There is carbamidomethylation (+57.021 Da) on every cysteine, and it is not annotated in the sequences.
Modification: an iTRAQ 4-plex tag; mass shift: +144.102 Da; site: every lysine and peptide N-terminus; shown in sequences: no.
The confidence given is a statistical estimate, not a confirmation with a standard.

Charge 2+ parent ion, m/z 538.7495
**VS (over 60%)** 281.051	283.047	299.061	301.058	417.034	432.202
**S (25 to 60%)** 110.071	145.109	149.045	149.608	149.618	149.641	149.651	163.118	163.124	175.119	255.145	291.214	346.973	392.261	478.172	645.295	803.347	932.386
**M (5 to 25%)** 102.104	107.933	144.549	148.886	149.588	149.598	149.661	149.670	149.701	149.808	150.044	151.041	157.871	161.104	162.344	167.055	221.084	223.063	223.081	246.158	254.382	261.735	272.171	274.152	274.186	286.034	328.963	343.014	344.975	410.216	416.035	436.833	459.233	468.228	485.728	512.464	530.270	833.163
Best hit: EGQADCPR (prob. 0.99)
Molecular formula: C39[13C]3H69N14[15N]O16S | Cleavages seen: 6 of 7 | Protein: Arrestin domain-containing protein 5 (Arrdc5, Q497K5) | Position in protein: 307-314 | Protein's organism: Mus musculus | Observed mass: 1075.484 Da
Fragment ions: 432.202 = y3, 175.119 = y1, 645.295 = b5, 803.347 = y7, 145.109 = tag ion, 255.145 = y2-NH3, 272.171 = y2, 274.152 = b1, 459.233 = b3, 246.158 = a1, 530.270 = b4

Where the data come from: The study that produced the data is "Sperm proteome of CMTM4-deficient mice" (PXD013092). Sample species: Mus musculus. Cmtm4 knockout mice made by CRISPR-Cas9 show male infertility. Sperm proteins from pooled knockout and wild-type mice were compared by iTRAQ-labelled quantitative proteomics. Sample conditions: material: sperm; itraq mix: Cmtm4 knockout and wild type. Proteolysis: trypsin. Tandem mass spectra were obtained on Q Exactive.